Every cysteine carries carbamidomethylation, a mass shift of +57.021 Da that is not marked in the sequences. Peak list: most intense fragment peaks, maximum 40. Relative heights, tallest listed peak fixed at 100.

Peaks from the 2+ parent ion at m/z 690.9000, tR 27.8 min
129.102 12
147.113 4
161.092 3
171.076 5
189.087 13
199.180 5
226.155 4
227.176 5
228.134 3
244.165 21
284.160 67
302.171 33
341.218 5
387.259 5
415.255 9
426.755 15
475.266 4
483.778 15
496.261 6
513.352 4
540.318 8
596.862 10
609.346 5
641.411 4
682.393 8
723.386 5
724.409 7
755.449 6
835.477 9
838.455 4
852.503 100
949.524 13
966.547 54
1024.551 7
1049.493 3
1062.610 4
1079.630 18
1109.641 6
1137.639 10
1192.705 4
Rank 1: STLLNPNQRLPK [confident, 99%]
PTMs: none
Formula: C60H105N19O18
Matched intensity: 96%
Backbone bonds with an ion: 10 of 11
Neutral mass: 1379.785 Da
Stretches of unproven order: S1-T2
Fragment assignments: 147.11 (y1 +K), 244.17 (y2 +P), 513.35 (y4 +RL), 641.41 (y5 +Q), 755.45 (y6 +N), 852.50 (y7 +P), 426.76 (y7^2), 966.55 (y8 +N), 483.78 (y8^2), 1079.63 (y9 +L), 540.32 (y9^2), 1192.71 (y10 +L), 596.86 (y10^2), 189.09 (b2 +ST), 302.17 (b3 +L), 415.26 (b4 +L), 1024.55 (b9), 1137.64 (b10 +L), 129.10 (y1-H2O), 226.16 (y2-H2O), 835.48 (y7-NH3), 949.52 (y8-NH3), 475.27 (y8-NH3^2), 1062.61 (y9-NH3), 171.08 (b2-H2O), 284.16 (b3-H2O), 161.09 (a2), 387.26 (a4), 1109.64 (a10), 682.39 (prec-NH3^2), 199.18 (LL-CO internal), 227.18 (LL internal), 228.13 (LN internal), 341.22 (LLN internal), 496.26 (PNQR internal), 609.35 (PNQRL internal)

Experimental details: Sample details: run type: standard. Acquired with HCD fragmentation. No biological sample was used; the peptides were synthesised.